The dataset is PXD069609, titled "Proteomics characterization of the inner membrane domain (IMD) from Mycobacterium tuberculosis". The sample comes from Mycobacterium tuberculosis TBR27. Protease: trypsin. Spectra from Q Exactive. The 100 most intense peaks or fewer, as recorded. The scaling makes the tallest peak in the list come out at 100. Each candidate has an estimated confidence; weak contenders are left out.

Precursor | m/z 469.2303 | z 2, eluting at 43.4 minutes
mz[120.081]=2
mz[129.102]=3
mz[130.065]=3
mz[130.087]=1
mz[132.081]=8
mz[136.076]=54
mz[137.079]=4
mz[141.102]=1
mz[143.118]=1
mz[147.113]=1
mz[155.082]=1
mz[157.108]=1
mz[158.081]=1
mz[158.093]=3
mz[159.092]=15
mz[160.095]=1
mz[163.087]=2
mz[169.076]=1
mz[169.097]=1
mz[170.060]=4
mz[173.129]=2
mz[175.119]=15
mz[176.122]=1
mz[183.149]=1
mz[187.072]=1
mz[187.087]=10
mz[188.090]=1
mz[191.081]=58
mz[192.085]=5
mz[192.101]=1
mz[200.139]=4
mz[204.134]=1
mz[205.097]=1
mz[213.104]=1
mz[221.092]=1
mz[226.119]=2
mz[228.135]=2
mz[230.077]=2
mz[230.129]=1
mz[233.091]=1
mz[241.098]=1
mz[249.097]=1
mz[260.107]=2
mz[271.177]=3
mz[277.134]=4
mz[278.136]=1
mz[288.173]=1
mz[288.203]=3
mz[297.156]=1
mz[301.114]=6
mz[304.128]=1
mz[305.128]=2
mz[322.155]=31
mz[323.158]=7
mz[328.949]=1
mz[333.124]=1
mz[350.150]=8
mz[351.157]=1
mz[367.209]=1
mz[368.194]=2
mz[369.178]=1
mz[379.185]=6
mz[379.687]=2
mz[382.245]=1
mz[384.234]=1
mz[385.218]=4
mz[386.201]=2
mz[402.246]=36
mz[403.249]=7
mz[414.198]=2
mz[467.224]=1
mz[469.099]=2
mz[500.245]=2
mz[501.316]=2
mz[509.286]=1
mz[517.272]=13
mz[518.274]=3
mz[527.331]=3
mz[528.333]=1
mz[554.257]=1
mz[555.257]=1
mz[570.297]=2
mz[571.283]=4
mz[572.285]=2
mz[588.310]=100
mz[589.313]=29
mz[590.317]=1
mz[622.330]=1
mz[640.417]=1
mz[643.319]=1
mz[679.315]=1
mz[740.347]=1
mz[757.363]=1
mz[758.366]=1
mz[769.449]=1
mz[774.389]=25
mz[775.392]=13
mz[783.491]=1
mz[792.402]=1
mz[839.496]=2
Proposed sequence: YWADNLR (very strong, 99%)
Modified residues: none
Formula: C43H60N12O12
Precursor error: +0.7 ppm
Bonds covered: 6 of 6
Order not shown by the fragments: none
Peak labels:
Y immonium	136.076
Y immonium iso1	137.079
y1-H2O	157.108
y1-NH3	158.093
W immonium	159.092
W immonium iso1	160.095
y1	175.119
y1 iso1	176.122
int(AD)	187.072
int(NL-CO)	200.139
int(NL)	228.135
int(DN)	230.077
y2-NH3	271.177
y2	288.203
int(ADN)	301.114
a2	322.155
a2 iso1	323.158
b2	350.150
b2 iso1	351.157
y6-NH3++	379.185
y6-NH3++ iso1	379.687
y3-H2O	384.234
y3-NH3	385.218
y3	402.246
y3 iso1	403.249
int(ADNL)	414.198
y4-NH3	500.245
y4	517.272
y4 iso1	518.274
y5-H2O	570.297
y5-NH3	571.283
y5-NH3 iso1	572.285
y5	588.310
y5 iso1	589.313
y5 iso2	590.317
y6-NH3	757.363
y6-NH3 iso1	758.366
y6	774.389
y6 iso1	775.392